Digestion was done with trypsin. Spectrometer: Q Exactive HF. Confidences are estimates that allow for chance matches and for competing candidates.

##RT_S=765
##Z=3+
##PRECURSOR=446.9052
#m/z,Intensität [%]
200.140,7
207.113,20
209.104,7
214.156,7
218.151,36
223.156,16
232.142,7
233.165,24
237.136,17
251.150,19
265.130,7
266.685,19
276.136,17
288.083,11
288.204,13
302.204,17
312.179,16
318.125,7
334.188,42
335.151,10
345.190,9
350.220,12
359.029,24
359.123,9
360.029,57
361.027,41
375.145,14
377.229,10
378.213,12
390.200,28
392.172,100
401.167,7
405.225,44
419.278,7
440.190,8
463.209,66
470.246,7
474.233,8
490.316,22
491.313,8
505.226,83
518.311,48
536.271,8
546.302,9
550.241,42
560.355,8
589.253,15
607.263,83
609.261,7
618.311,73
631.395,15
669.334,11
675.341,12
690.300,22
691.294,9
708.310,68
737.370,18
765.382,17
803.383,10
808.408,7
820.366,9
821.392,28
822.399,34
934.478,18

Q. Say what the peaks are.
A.
392.172,y3
607.263,y6
708.310,y7
463.209,y4
518.311,b5
405.225,b4
550.241,y5
334.188,int(PVH)
821.392,y8
690.300,y7-H2O
490.316,a5
251.150,int(HI)
934.478,y9
237.136,int(VH)
223.156,int(HI-CO)
631.395,b6
589.253,y6-H2O
375.145,y3-NH3
350.220,int(VHI)
335.151,y2
377.229,a4
803.383,y8-H2O
536.271,y10++
560.355,int(PVHII)
318.125,y2-NH3

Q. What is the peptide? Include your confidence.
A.
- APVHIITGSAGC(cam)R (prob. 99%)